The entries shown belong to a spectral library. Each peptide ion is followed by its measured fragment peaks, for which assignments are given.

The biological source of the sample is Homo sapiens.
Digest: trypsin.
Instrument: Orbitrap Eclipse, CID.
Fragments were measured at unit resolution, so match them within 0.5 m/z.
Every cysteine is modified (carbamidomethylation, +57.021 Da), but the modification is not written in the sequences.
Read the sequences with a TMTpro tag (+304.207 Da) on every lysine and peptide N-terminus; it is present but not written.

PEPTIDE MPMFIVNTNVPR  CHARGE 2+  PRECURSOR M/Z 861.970
m=263.24;h=2 m=305.29;h=4 m=408.29;h=9[a1+] m=435.33;h=2 m=436.29;h=31[b1+] m=451.36;h=1 m=462.77;h=1 m=515.41;h=2 m=563.32;h=2 m=564.37;h=2
m=586.40;h=1[y5+] m=597.62;h=1 m=633.57;h=2 m=664.43;h=3[b3+] m=700.39;h=4[y6+] m=726.50;h=1 m=731.06;h=2 m=799.49;h=6[y7+] m=802.45;h=2 m=803.41;h=1
m=807.54;h=2 m=808.50;h=2 m=811.50;h=7[b4+] m=812.48;h=2[b4+ 13C] m=820.43;h=2 m=825.51;h=9 m=826.50;h=11 m=830.05;h=2 m=839.96;h=2 m=844.13;h=2
m=845.04;h=1 m=881.56;h=2 m=897.59;h=15 m=898.59;h=14 m=903.68;h=7 m=912.57;h=5[y8+] m=924.48;h=5[b5+] m=1004.69;h=2 m=1023.61;h=5[b6+] m=1052.25;h=1
m=1059.63;h=6[y9+] m=1125.84;h=2 m=1137.61;h=2[b7+] m=1190.66;h=1 m=1194.70;h=2 m=1269.75;h=1 m=1270.70;h=4[y11-NH3+] m=1287.75;h=100[y11+] m=1288.76;h=17[y11+ 13C] m=1352.71;h=2[b9+]
m=1359.74;h=1 m=1418.76;h=2 m=1451.78;h=6[b10+] m=1460.86;h=6 m=1491.78;h=1 m=1493.81;h=4 m=1561.92;h=7 m=1562.82;h=13 m=1563.83;h=10 m=1564.85;h=7
m=1565.82;h=9 m=1566.81;h=9 m=1567.82;h=15 m=1568.88;h=12
Match confidence: 99%

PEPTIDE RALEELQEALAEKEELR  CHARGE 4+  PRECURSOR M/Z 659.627
m=288.21;h=10[y2+] m=387.90;h=8 m=417.22;h=3[y3+] m=444.14;h=3 m=451.39;h=8 m=452.41;h=13[b5++] m=490.02;h=12[y5++] m=508.53;h=6 m=509.45;h=5 m=546.57;h=3
m=554.51;h=4 m=558.72;h=3 m=572.53;h=7 m=573.43;h=7 m=583.89;h=3 m=588.37;h=3 m=590.09;h=7 m=606.97;h=3 m=609.53;h=4 m=623.61;h=4
m=626.84;h=4 m=637.61;h=18[b8++ or y8-H2O++] m=638.51;h=6 m=645.02;h=4 m=646.47;h=5[y8++] m=650.59;h=3 m=672.83;h=13[b9++] m=673.47;h=11 m=682.05;h=11[y9++] m=697.75;h=11[b13+++]
m=729.66;h=15[b10++] m=740.80;h=12[b14+++] m=746.58;h=10[y10++] m=755.57;h=4 m=763.51;h=3 m=765.19;h=11[b11++] m=774.37;h=5[b4+] m=777.97;h=8 m=783.76;h=31[b15+++] m=802.22;h=9
m=803.14;h=6 m=810.76;h=7 m=819.95;h=5 m=820.85;h=6 m=821.67;h=15 m=822.38;h=3 m=824.68;h=3 m=826.04;h=41 m=827.05;h=59 m=827.97;h=100
m=829.23;h=8 m=829.89;h=10[b12++] m=830.63;h=4 m=835.97;h=7 m=837.20;h=11 m=867.25;h=8[y12++] m=868.19;h=3 m=886.52;h=3[b5-NH3+] m=931.92;h=8[y13++] m=1097.92;h=3
m=1158.01;h=4 m=1161.71;h=3 m=1163.00;h=4 m=1164.18;h=4
Match confidence: 99%

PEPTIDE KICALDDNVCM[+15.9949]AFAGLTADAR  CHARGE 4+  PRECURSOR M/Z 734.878
m=246.22;h=12[y2+] m=361.24;h=10[y3+] m=379.17;h=9 m=432.22;h=15[y4+] m=451.35;h=10 m=508.39;h=6 m=533.35;h=41[y5+] m=546.68;h=34 m=564.12;h=7 m=569.98;h=14
m=589.16;h=5 m=597.75;h=9 m=599.99;h=18 m=612.98;h=34 m=618.74;h=73 m=642.58;h=13 m=646.40;h=16[y6+] m=649.04;h=36 m=650.22;h=19 m=650.83;h=8
m=655.48;h=7[b6++] m=666.84;h=12 m=669.52;h=12 m=672.76;h=75 m=678.44;h=33 m=685.32;h=12 m=700.39;h=11 m=701.42;h=10 m=703.42;h=86[y7+] m=704.34;h=26[y7+ 13C]
m=712.85;h=16 m=715.29;h=6 m=717.32;h=6 m=719.06;h=13 m=720.74;h=6 m=721.69;h=13 m=723.19;h=8 m=745.57;h=21 m=760.96;h=7 m=764.55;h=32
m=770.04;h=42[b8++] m=774.48;h=63[y8+] m=775.39;h=12[y8+ 13C] m=802.34;h=9 m=810.68;h=8 m=819.45;h=100[b9++] m=820.07;h=37 m=821.17;h=6 m=829.77;h=11 m=835.79;h=21
m=836.64;h=8 m=853.77;h=33 m=899.72;h=40[b10++] m=921.56;h=37[y9+] m=922.53;h=16[y9+ 13C] m=950.54;h=10 m=973.15;h=16[b11++] m=992.59;h=10[y10+] m=1008.37;h=32[b12++] m=1009.08;h=24
m=1021.76;h=6 m=1049.61;h=7 m=1082.20;h=6[b13++] m=1146.27;h=16[b15++]
Match confidence: 99%

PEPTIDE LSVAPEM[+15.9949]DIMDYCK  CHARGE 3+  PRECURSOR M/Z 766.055
m=306.23;h=6[y2++] m=387.75;h=9[y3++] m=418.30;h=25[b1+] m=451.37;h=26[y1+] m=489.21;h=9 m=510.72;h=7[y5++] m=559.99;h=3 m=574.27;h=18 m=582.30;h=19[b8++] m=586.40;h=3[b3-H2O+]
m=593.23;h=4 m=602.56;h=3 m=603.33;h=4 m=604.38;h=17[b3+] m=610.53;h=3 m=611.36;h=100[y2+] m=612.36;h=9[y2+ 13C] m=624.78;h=8[y7++] m=625.42;h=3 m=638.87;h=62[b9++]
m=666.07;h=3 m=674.60;h=5 m=675.48;h=94[b4+] m=676.47;h=11[b4+ 13C] m=688.08;h=6 m=695.83;h=3 m=704.39;h=23[b10++] m=715.92;h=4 m=727.16;h=3 m=774.38;h=5[y3+]
m=802.22;h=5 m=804.23;h=3 m=805.70;h=5 m=810.22;h=5 m=811.44;h=20[y10++] m=820.12;h=5 m=829.48;h=5 m=843.39;h=19[b12++] m=844.01;h=3 m=846.73;h=4
m=847.63;h=6 m=848.35;h=23 m=849.31;h=5 m=889.43;h=27[y4+] m=890.45;h=3[y4+ 13C] m=905.93;h=3 m=916.41;h=3 m=919.36;h=12 m=920.44;h=3 m=923.45;h=3[b13++]
m=939.92;h=7[y13++] m=945.38;h=6 m=983.29;h=10 m=1002.45;h=5[y5-H2O+] m=1011.36;h=6 m=1020.53;h=24[y5+] m=1021.58;h=4[y5+ 13C] m=1105.46;h=11 m=1106.36;h=3 m=1163.67;h=10[b8+]
m=1276.75;h=10[b9+] m=1287.04;h=3 m=1522.70;h=5[b11+] m=1685.91;h=3[b12+]
Match confidence: 99%

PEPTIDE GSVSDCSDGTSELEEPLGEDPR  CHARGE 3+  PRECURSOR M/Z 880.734
m=272.32;h=16[y2+] m=387.20;h=7[y3+] m=397.24;h=8 m=441.29;h=5 m=548.38;h=11[b3+] m=570.22;h=5 m=573.40;h=14[y5+] m=577.94;h=6[y10++] m=614.75;h=5 m=635.78;h=23[b10++]
m=636.83;h=7 m=661.44;h=13 m=670.25;h=9[b11-H2O++] m=721.68;h=5 m=723.19;h=5 m=725.75;h=15 m=734.86;h=23[b12-H2O++] m=750.39;h=5[b5+] m=763.03;h=6 m=777.49;h=6
m=783.43;h=100[y7+] m=784.37;h=5[y7+ 13C] m=791.29;h=9[b13-H2O++] m=800.36;h=17[b13++] m=816.80;h=7 m=842.00;h=5 m=842.86;h=5 m=848.37;h=8 m=853.88;h=13 m=855.90;h=9[b14-H2O++]
m=861.43;h=6 m=863.27;h=5 m=864.95;h=20[b14++] m=866.01;h=7 m=894.76;h=10 m=910.57;h=7[b6+] m=912.56;h=33[y8+] m=913.42;h=8[y8+ 13C] m=920.27;h=5 m=921.16;h=5
m=929.42;h=10[b15++] m=961.26;h=5 m=991.42;h=5 m=997.35;h=6 m=998.62;h=5 m=1034.50;h=9[b17++] m=1041.58;h=44[y9+] m=1042.61;h=5[y9+ 13C] m=1066.49;h=7 m=1089.95;h=11
m=1095.50;h=6 m=1099.51;h=6 m=1112.61;h=6[b8+] m=1118.40;h=13[b19-H2O++] m=1127.48;h=11[b19++] m=1154.60;h=10[y10+] m=1169.73;h=5[b9+] m=1240.00;h=6 m=1241.75;h=7 m=1270.60;h=22[b10+]
m=1486.66;h=21[b12+] m=1599.75;h=8[b13+] m=1728.78;h=8[b14+] m=1857.83;h=9[b15+]
Match confidence: 99%

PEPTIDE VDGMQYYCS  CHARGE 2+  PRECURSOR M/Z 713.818
m=248.08;h=5[y2-H2O+] m=266.11;h=21[y2+] m=324.17;h=9 m=404.29;h=6[b1+] m=409.32;h=8 m=429.22;h=15[y3+] m=451.33;h=6 m=487.22;h=8 m=490.73;h=5 m=499.79;h=37
m=519.38;h=3[b2+] m=532.34;h=7 m=564.59;h=5 m=567.35;h=3 m=580.64;h=5 m=581.33;h=84 m=589.77;h=22 m=592.25;h=15[y4+] m=596.60;h=7 m=597.87;h=3
m=607.05;h=5 m=615.91;h=19 m=624.24;h=4 m=633.10;h=4 m=647.31;h=3 m=649.37;h=3 m=652.28;h=5 m=653.17;h=4 m=659.33;h=81 m=660.27;h=6
m=661.33;h=64 m=662.40;h=3 m=675.46;h=4 m=678.35;h=6 m=679.39;h=7[a4+] m=680.61;h=100 m=681.79;h=7 m=690.43;h=4 m=692.67;h=11 m=696.12;h=7
m=697.37;h=5 m=698.52;h=5 m=702.16;h=4 m=704.95;h=12[p-H2O++] m=817.52;h=25[b5-H2O+] m=818.57;h=4 m=833.50;h=4 m=835.52;h=43[b5+] m=878.19;h=4 m=895.47;h=3
m=930.66;h=4 m=969.07;h=14 m=980.63;h=4[b6-H2O+] m=983.61;h=4 m=990.72;h=4 m=992.76;h=3 m=998.52;h=64[b6+] m=999.38;h=3[b6+ 13C] m=1023.43;h=4[y8+] m=1160.91;h=7
m=1161.67;h=86[b7+] m=1266.75;h=4 m=1271.80;h=5 m=1323.67;h=4
Match confidence: 99%